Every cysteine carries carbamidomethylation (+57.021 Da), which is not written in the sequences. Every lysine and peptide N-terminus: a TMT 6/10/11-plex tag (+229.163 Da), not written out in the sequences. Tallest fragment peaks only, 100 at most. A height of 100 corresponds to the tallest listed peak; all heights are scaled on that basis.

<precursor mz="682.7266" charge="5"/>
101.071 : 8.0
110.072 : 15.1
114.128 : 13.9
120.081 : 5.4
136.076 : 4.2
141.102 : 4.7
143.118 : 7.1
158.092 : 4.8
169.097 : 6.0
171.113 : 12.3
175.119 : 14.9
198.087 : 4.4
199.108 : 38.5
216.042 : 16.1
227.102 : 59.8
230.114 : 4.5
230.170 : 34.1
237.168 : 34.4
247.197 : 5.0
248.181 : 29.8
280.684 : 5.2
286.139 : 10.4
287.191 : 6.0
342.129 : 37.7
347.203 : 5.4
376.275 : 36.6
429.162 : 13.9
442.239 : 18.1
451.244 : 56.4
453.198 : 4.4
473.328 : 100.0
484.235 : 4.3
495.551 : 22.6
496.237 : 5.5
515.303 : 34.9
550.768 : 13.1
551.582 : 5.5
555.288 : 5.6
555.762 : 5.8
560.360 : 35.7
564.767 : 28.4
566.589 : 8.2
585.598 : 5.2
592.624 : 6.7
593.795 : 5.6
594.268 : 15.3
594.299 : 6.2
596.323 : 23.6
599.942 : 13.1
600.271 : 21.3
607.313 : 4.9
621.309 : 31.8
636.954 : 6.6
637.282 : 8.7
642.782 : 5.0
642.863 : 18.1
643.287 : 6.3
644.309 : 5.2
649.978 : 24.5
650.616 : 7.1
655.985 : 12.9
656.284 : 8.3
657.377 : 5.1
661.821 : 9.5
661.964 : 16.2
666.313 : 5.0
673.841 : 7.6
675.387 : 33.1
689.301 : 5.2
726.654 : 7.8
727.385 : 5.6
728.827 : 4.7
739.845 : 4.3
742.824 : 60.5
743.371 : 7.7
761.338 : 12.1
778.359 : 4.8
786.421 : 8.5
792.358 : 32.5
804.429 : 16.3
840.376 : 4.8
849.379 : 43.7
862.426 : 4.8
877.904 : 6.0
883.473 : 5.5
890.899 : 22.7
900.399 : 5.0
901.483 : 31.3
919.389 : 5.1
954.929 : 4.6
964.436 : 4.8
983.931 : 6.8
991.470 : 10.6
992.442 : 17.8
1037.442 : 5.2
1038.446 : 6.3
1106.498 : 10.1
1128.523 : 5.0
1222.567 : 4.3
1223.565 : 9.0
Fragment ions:
y1 +K 376.28
y2 +P 473.33
y2++ 237.17
y3 +S 560.36
y3++ 280.68
y4 +D 675.39
y5 +E 804.43
y6 +P 901.48
y6++ 451.24
b1 +G 287.19
b4 +PPD 596.32
b6 +HE 862.43
b7 +E 991.47
b7++ 496.24
b8 +H 1128.52
b8++ 564.77
b9++ +L 621.31
b10++ +Y(ph) 742.82
b10+++ 495.55
b11++ +V 792.36
b12++ +N 849.38
b12+++ 566.59
b13+++ +T 600.27
b15++ +QG 992.44
b15+++ 661.96
b17++ +LD 1106.50
y4-H2O 657.38
y5-H2O 786.42
y6-H2O 883.47
y6-H2O++ 442.24
y8-H2O++ 555.29
b8-H2O++ 555.76
b12-H2O++ 840.38
b13-H2O++ 890.90
b14-H2O++ 954.93
b15-NH3++ 983.93
internal AP-CO 141.10
internal GL-CO 143.12
internal AP 169.10
internal GL 171.11
internal PE-CO 199.11
internal PE 227.10
internal TQ 230.11
internal GLD 286.14
internal PED 342.13
internal PEDS 429.16
internal PEPE 453.20
imm. Q 101.07
imm. H 110.07
imm. Y 136.08
imm. Y(ph) 216.04
whole tag 230.17
Candidate: GPPDHEEHLY(ph)VNTQGLDAPEPEDSPK (99%)
Modifications: phosphorylation on Y10 | Formula: C140[13C]8H224N35[15N]2O53P | Mass error: +1.4 ppm | Matched intensity: 72% | Source protein: SHC-transforming protein 2 (SHC2, P98077) | Location: 405-430 | Organism: Homo sapiens | Precursor neutral mass: 3408.597 Da | Order not fixed by the main ion series: P2-D4, H5-E6, Q14-G15, L16-D17, A18-E20

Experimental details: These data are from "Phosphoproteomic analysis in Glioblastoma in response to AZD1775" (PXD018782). The sample was sourced from Homo sapiens. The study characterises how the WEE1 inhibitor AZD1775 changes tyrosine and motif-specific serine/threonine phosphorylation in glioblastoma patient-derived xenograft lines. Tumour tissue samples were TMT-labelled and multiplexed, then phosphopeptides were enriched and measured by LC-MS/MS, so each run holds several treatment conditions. Recorded for this sample: strain: patient-derived xenograft line GBM84; material: glioblastoma xenograft tumour tissue; health: glioblastoma; method: TMT10plex labelling. The digest was prepared with trypsin. Dissociation method: HCD.